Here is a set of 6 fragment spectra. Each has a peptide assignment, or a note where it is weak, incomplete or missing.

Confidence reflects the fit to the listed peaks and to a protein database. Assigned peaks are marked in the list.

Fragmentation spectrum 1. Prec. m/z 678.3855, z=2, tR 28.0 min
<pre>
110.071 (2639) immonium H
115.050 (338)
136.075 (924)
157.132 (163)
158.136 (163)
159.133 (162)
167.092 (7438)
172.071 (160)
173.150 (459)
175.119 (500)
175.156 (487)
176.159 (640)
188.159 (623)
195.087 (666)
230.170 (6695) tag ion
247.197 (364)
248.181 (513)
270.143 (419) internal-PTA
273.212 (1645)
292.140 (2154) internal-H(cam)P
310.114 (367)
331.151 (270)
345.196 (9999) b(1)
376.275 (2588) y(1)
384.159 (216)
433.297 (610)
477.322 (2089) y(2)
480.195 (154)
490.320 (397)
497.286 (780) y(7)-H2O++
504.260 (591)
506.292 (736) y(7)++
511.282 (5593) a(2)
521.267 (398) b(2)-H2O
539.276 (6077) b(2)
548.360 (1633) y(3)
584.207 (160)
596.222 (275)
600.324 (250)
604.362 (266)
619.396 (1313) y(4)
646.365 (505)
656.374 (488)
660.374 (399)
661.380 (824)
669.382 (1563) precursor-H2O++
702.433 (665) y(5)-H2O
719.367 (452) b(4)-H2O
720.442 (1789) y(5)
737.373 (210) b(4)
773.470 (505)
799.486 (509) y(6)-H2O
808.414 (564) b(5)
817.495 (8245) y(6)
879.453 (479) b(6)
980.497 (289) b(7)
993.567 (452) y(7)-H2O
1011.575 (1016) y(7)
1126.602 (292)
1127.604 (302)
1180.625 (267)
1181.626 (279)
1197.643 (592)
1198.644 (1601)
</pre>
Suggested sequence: (tmt)-DH(cam)PTAATK(tmt) (confidence 90%)
Mods: a TMT 6/10/11-plex tag on the N-terminus, carbamidomethylation on H2 and a TMT 6/10/11-plex tag on K8 | Intensity explained: 70%

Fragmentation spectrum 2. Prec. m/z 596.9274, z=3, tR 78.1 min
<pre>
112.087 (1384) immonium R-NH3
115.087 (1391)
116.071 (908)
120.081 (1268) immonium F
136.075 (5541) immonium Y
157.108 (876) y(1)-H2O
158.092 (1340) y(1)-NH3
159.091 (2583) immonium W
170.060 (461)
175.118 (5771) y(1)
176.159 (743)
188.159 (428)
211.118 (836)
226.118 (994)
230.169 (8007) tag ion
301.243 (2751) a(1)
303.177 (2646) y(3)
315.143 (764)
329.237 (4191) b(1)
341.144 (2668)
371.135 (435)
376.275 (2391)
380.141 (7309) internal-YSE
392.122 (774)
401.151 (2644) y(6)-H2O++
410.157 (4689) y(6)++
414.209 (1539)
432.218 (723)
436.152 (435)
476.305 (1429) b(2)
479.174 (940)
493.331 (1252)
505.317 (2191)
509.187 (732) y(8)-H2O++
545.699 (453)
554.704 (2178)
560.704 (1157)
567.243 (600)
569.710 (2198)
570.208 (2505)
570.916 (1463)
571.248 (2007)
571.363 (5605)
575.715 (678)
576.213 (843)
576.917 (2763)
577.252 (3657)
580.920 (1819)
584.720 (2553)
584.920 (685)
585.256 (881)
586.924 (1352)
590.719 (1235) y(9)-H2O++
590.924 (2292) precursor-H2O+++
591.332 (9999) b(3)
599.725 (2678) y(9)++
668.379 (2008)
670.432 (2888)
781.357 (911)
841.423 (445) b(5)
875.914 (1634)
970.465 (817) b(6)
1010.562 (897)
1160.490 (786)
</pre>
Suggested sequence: (tmt)-VFDYSEYWEGAR plus a calcium ion in place of two protons (+37.947 Da), site not determined (confidence 90%)

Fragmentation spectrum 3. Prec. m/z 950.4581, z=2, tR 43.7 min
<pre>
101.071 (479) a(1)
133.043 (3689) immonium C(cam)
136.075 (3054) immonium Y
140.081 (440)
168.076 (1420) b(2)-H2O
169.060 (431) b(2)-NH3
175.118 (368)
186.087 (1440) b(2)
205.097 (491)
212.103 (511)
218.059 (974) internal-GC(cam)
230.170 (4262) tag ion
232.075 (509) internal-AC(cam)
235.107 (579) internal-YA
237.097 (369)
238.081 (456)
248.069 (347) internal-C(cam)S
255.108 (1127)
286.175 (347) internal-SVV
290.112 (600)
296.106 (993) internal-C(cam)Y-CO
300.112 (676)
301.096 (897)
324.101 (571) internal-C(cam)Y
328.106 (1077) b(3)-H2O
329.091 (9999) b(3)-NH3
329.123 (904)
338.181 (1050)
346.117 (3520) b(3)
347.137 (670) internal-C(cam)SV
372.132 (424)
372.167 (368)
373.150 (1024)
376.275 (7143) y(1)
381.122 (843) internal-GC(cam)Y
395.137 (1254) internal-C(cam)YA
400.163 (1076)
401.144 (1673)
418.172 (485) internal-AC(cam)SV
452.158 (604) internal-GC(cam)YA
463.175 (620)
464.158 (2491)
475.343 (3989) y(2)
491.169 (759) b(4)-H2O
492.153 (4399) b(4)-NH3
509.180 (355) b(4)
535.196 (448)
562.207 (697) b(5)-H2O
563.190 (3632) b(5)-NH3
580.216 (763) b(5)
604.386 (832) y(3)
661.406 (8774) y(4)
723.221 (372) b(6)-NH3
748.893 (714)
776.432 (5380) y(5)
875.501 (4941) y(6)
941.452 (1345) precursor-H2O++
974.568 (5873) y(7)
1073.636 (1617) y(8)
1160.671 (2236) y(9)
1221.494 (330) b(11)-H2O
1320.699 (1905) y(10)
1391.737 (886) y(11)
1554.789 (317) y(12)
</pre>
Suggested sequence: QGC(cam)YAC(cam)SVVVDGEVK(tmt) (confidence 99%)
Mods: carbamidomethylation on C3, carbamidomethylation on C6 and a TMT 6/10/11-plex tag on K15 | Intensity explained: 85% | Organism: Mus musculus

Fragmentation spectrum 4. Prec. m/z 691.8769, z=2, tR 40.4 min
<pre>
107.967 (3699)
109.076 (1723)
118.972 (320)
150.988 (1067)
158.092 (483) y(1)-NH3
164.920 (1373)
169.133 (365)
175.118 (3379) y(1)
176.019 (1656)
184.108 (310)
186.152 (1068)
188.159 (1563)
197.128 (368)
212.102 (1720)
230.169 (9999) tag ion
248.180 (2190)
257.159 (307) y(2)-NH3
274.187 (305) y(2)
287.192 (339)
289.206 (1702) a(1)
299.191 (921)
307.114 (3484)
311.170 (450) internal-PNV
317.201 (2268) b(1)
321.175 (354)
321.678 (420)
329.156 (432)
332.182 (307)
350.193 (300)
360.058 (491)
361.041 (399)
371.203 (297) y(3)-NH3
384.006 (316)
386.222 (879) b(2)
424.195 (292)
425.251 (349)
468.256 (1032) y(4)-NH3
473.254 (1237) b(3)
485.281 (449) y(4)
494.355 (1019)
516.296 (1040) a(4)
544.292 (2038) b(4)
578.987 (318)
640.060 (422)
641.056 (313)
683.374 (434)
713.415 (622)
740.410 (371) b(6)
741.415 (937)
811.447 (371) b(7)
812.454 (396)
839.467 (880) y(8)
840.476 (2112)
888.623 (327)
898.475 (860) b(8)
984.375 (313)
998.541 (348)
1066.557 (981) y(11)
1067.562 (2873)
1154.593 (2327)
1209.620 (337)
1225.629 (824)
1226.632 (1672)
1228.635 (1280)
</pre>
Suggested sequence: (tmt)-SS(-h2o)SAPVASPNVR (confidence 50%); alternatively (tmt)-SSS(-h2o)APVASPNVR (confidence 35%)

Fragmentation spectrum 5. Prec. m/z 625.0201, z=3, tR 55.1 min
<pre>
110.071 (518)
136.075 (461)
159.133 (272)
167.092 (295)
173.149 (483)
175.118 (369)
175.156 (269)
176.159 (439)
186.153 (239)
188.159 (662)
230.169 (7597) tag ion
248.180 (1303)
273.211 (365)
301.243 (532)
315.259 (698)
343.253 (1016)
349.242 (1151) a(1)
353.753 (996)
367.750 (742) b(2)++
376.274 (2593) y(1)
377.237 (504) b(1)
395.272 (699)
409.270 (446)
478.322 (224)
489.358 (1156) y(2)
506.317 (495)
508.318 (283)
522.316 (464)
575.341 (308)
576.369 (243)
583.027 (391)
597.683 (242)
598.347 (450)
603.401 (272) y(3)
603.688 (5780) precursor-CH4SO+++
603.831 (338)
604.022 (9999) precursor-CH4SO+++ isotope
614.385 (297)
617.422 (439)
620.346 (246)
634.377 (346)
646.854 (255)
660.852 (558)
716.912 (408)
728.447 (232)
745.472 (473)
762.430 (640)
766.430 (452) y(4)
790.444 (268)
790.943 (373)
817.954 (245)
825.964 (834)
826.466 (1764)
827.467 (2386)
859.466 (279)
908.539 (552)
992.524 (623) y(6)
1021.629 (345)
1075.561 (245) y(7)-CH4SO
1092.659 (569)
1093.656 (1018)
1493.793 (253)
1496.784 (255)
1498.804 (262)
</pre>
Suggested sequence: (tmt)-FK(tmt)M(ox)PEM(diox)NIK(tmt) (confidence 40%)

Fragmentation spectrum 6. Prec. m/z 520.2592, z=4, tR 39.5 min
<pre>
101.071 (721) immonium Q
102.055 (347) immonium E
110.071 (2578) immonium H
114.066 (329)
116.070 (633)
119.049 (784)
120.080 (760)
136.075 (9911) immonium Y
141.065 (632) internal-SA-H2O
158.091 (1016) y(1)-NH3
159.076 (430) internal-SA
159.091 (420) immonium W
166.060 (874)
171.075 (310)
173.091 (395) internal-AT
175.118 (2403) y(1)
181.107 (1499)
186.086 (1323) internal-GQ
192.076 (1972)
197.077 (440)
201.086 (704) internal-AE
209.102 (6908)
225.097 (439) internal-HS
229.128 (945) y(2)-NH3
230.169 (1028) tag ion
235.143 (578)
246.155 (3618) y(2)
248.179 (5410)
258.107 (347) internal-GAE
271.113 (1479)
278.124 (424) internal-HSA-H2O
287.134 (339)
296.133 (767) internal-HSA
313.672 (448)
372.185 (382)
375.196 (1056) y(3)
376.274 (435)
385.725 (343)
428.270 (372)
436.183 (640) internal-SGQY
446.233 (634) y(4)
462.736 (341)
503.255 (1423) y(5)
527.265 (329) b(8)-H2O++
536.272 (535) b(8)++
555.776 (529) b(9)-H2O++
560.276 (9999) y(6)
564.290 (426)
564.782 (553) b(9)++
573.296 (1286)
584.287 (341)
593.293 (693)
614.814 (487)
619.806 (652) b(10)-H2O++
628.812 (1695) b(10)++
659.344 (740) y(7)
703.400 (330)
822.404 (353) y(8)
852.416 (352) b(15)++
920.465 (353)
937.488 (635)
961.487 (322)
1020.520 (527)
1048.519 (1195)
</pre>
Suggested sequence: (tmt)-AHSATTWSGQYVGGAEAR (confidence 99%)
Mods: a TMT 6/10/11-plex tag on the N-terminus | Intensity explained: 61% | Organism: Streptomyces avidinii

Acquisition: Derived from Mus musculus. Experimental condition: material: CD4+ T cell blasts; extract: streptavidin affinity purification; mixed: p110δ-AviTag vs control pull-down, unstimulated vs TCR-stimulated. For digestion, trypsin was used. The instrument in this experiment was Q Exactive Plus; ions were fragmented by HCD.